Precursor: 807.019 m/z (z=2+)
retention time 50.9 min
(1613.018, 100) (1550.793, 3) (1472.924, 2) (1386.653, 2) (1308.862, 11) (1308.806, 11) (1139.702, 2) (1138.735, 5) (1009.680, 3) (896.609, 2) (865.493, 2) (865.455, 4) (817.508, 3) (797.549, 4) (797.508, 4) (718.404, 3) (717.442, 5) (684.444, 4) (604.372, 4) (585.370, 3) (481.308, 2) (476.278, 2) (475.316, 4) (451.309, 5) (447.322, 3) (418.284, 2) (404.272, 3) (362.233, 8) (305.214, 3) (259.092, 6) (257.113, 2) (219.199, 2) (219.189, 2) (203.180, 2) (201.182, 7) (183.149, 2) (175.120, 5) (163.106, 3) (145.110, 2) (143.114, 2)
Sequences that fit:
* [iTRAQ8plex]-GIELVIVSPLLR, 0.99
Mods: an iTRAQ 8-plex tag on the N-terminus
Formula: C68[13C]7H133N18[15N]O19
Share of listed intensity explained: 22%
Bonds covered: 8 of 11
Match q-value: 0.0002
Order taken from the database: S8-L11
Fragment matches:
175.120  y1
305.214  intact tag
362.233  b1
447.322  a2
475.316  b2
481.308  y4-NH3
585.370  y5
604.372  b3
684.444  y6
717.442  b4
797.508  y7
896.609  y8
1009.680  y9
1138.735  y10

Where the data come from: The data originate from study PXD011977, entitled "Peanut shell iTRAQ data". Organism of origin: Arachis hypogaea. Conditions of this sample: run type: fraction series; material: shell; extract: high-pH reversed-phase peptide fraction; itraq channels: mixed treatment conditions. Digestion enzyme: trypsin. The mass spectrometer was TripleTOF 5600.